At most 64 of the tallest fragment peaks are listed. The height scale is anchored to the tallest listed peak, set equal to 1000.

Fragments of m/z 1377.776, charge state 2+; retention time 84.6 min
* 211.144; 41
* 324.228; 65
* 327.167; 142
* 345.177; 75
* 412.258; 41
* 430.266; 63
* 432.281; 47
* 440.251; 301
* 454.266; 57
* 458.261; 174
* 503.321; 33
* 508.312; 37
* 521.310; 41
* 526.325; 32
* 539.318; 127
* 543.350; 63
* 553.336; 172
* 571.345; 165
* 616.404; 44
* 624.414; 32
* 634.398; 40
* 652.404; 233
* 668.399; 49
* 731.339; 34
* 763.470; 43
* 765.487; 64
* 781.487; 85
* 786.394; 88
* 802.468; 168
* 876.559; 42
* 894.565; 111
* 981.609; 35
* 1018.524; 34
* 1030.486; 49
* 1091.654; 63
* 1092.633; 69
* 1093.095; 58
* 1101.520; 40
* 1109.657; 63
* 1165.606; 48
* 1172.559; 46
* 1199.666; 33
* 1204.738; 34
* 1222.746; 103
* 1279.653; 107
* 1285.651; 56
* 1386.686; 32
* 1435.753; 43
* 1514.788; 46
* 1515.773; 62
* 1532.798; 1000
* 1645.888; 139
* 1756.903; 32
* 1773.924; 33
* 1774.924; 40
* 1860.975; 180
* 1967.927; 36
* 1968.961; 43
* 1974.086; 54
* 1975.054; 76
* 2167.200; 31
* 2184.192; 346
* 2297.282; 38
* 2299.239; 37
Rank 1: SGVTILPLLSQIPGVNFTDGELAALTK, probability 0.99
Modified residues: none; Elemental formula: C125H208N30O39; Theoretical neutral mass: 2753.5215 Da; Cleavages seen: 16 of 26; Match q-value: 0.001; Organism: Photorhabdus laumondii; Neutral mass: 2753.537 Da; Specificity: one end was not made by the enzyme
Ion assignments: 1532.80: y15, 2184.19: y21, 440.25: b5-H2O, 652.40: PLLSQI internal, 1860.98: y18, 458.26: b5, 553.34: b6-H2O, 802.47: y8, 571.35: b6, 327.17: b4-H2O, 1645.89: y16, 539.32: PLLSQ internal, 894.57: b9, 1279.65: y12, 1222.75: b12, 781.49: b8, 345.18: b4, 324.23: ILP internal, 1109.66: b11, 430.27: a5, 543.35: a6, 1091.65: b11-H2O, 1515.77: y15-NH3, 668.40: b7, 1165.61: y11, 432.28: y4, 1514.79: y15-H2O, 616.40: y6, 763.47: b8-H2O, 1435.75: y14, 876.56: b9-H2O, 211.14: LP internal, 1774.92: y17 isotope, 2297.28: y22, 981.61: b10, 1204.74: b12-H2O, 503.32: y5, 1773.92: y17, 1756.90: y17-NH3

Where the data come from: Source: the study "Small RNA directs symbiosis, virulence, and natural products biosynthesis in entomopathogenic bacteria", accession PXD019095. The sample derives from Photorhabdus laumondii. Digestion of the proteins employed trypsin. The measurements were made on Q Exactive.